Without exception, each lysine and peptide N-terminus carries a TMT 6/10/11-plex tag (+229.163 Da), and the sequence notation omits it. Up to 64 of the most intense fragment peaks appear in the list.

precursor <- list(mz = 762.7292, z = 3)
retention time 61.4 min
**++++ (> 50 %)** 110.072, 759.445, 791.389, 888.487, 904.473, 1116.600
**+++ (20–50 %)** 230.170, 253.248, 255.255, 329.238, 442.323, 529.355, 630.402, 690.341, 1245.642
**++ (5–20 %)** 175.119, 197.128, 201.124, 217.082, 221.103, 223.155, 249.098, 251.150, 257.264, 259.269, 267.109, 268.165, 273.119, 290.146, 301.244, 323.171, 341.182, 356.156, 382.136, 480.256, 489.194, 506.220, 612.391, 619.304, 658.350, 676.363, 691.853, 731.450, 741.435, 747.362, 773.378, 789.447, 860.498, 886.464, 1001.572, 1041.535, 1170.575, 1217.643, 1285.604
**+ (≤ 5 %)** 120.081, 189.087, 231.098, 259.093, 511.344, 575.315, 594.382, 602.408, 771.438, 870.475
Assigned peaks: 290.15 y2, 506.22 y4, 619.30 y5, 690.34 y6, 791.39 y7, 904.47 y8, 1041.54 y9, 1170.58 y10, 1285.60 y11, 329.24 b1, 442.32 b2, 529.36 b3, 630.40 b4, 759.45 b5, 888.49 b6, 1001.57 b7, 1116.60 b8, 1245.64 b9, 691.85 b10^2+, 273.12 y2-NH3, 489.19 y4-NH3, 773.38 y7-H2O, 886.46 y8-H2O, 511.34 b3-H2O, 612.39 b4-H2O, 741.44 b5-H2O, 870.48 b6-H2O, 301.24 a1, 602.41 a4, 731.45 a5, 860.50 a6, 1217.64 a9, 189.09 int. ST, 201.12 int. LS, 217.08 int. SE, 223.16 int. HL-CO, 231.10 int. TE, 249.10 int. EH-H2O, 251.15 int. HL, 259.09 int. EE, 267.11 int. EH, 382.14 int. DEH, 110.07 imm. H, 230.17 cleaved tag
Likeliest peptide: VLSTEEIDEHLTAISERD (confident)
Chemical formula: C94[13C]4H161N24[15N]O37
Calculated mass: 2285.1590 Da
Precursor error: +3.0 ppm
Explained intensity: 83%
Bonds covered: 15 of 17
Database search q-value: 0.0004

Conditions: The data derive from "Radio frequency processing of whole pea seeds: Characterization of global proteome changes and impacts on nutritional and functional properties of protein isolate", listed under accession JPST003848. Species of origin: Lathyrus oleraceus subsp. oleraceus. Sample conditions: material: seed protein isolate. Proteins were digested with trypsin. Recorded on Q Exactive.